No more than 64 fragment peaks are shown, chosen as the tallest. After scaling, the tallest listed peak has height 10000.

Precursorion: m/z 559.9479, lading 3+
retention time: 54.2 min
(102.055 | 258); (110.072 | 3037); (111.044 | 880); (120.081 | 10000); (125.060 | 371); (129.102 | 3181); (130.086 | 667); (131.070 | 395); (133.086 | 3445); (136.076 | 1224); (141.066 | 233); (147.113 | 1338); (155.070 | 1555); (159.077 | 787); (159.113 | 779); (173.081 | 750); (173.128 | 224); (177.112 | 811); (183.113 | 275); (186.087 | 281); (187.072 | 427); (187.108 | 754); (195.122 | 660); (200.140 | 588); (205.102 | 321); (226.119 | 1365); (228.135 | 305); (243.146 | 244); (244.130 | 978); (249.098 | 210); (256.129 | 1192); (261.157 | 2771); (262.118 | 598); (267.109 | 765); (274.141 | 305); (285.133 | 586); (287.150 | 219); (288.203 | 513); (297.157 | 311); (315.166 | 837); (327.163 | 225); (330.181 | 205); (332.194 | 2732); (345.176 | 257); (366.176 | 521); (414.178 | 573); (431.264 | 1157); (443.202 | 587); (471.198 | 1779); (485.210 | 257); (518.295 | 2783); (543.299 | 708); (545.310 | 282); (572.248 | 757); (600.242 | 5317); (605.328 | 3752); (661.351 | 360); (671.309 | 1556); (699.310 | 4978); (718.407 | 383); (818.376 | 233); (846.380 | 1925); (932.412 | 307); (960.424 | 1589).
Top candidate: DAFHEVFNLSSVANK (99%)
PTMs: none | Chemical formula: C75H112N20O24 | Monoisotopic mass: 1676.8158 Da | Bonds covered: 12 of 14 | Protein match: Methionine--tRNA ligase (metG, S5ZL14) | Position in protein: 462-476 | Order not fixed by the main ion series: D1-A2, F3-H4
Assignments: 102.055 immonium E | 110.072 immonium H | 120.081 immonium F | 129.102 y1-H2O | 130.086 y1-NH3 | 147.113 y1 | 159.077 a2 | 159.113 int. SV-CO | 186.087 int. AN | 187.072 b2 | 187.108 int. SV | 200.140 int. NL-CO | 228.135 int. NL | 243.146 y2-H2O | 244.130 y2-NH3 | 249.098 int. HE-H2O | 256.129 int. SSV-H2O | 261.157 y2 | 262.118 int. FN | 267.109 int. HE | 274.141 int. SSV | 285.133 int. FH | 315.166 y3-NH3 | 332.194 y3 | 345.176 int. SSVA | 366.176 int. HEV | 414.178 int. FHE | 431.264 y4 | 443.202 a4 | 471.198 b4 | 518.295 y5 | 572.248 a5 | 600.242 b5 | 605.328 y6 | 699.310 b6 | 718.407 y7 | 846.380 b7 | 960.424 b8

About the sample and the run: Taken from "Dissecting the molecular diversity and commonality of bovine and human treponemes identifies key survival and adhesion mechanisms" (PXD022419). The sample: organism: Treponema pedis; material: cell pellet. Digestion protease: trypsin. MS used: Q Exactive.